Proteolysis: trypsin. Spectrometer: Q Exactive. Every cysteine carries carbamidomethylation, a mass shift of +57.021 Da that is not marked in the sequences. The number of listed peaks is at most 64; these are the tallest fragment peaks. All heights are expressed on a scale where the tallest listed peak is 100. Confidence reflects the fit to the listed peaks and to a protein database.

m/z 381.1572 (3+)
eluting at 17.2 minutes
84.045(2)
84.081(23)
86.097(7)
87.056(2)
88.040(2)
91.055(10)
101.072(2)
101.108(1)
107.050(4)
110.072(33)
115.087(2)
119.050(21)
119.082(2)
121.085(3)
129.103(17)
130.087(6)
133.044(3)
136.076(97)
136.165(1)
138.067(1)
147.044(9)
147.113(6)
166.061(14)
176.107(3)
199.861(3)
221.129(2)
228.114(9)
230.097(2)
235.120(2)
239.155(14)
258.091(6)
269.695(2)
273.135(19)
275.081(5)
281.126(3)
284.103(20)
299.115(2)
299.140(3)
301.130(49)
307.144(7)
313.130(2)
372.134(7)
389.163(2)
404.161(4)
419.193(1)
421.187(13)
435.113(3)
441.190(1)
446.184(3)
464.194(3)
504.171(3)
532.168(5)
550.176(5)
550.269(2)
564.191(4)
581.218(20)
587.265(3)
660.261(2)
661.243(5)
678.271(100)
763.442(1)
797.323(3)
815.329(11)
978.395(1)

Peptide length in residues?
It has 8 residues.

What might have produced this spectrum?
{"YYHPCNCK": "99%"}

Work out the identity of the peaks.
147.113 (y(1)); 307.144 (y(2)); 421.187 (y(3)); 581.218 (y(4)); 678.271 (y(5)); 815.329 (y(6)); 978.395 (y(7)); 464.194 (b(3)); 281.126 (b(4)^2+); 129.103 (y(1)-H2O); 130.087 (y(1)-NH3); 404.161 (y(3)-NH3); 564.191 (y(4)-NH3); 661.243 (y(5)-NH3); 446.184 (b(3)-H2O); 299.140 (a(2)); 230.097 (int PC-CO); 235.120 (int HP); 258.091 (int PC); 273.135 (int YH-CO); 275.081 (int CN); 301.130 (int YH); 372.134 (int PCN); 435.113 (int CNC); 532.168 (int PCNC); 84.081 (imm. K-NH3); 87.056 (imm. N); 101.108 (imm. K); 110.072 (imm. H); 133.044 (imm. C(cam)); 136.076 (imm. Y)